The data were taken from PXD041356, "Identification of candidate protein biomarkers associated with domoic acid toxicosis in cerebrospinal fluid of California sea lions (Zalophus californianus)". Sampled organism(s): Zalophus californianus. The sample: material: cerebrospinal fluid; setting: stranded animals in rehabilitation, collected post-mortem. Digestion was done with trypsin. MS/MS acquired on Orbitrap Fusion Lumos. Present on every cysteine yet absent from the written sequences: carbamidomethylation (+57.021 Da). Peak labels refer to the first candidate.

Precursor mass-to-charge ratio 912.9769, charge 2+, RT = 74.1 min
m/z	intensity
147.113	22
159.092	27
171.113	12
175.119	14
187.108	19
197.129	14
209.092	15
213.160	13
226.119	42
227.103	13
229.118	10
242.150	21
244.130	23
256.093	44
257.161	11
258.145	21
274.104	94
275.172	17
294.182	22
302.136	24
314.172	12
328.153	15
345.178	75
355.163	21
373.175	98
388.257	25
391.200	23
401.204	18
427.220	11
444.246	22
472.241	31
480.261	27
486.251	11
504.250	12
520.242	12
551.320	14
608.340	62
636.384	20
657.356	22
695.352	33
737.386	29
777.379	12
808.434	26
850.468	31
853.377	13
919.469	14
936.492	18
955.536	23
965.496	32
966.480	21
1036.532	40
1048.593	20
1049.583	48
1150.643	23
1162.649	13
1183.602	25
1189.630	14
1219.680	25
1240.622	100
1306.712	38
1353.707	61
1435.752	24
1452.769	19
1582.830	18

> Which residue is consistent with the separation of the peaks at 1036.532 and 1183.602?
The gap amounts to 147.070; the matching residue is phenylalanine (F) at residue mass 147.068.

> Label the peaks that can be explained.
147.113: y1
171.113: internal LG
213.160: internal VL
229.118: internal DL
242.150: internal LQ
256.093: b3-H2O
257.161: y2-H2O
258.145: y2-NH3
274.104: b3
275.172: y2
302.136: internal SDV
314.172: internal DVV
345.178: a4
355.163: b4-H2O
373.175: b4
388.257: y3
401.204: internal SDVV
444.246: a5
472.241: b5
551.320: y4
608.340: y5
737.386: y6
850.468: y7
965.496: y8
1036.532: y9
1183.602: y10
1240.622: y11
1353.707: y12
1435.752: y13-NH3
1452.769: y13

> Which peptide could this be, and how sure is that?
ASDVVLGFADLEGYLQK (confidence 99%)

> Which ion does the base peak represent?
m/z 1240.622 = y11; the last 11 residues (GFADLEGYLQK), charge 1+.

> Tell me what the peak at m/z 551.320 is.
m/z 551.320 = y4; the last 4 residues (YLQK), charge 1+.

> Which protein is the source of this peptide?
Aldose 1-epimerase (GALM, A0A6J2FER5), residues 52 to 68.

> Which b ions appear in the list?
b3, b4 and b5.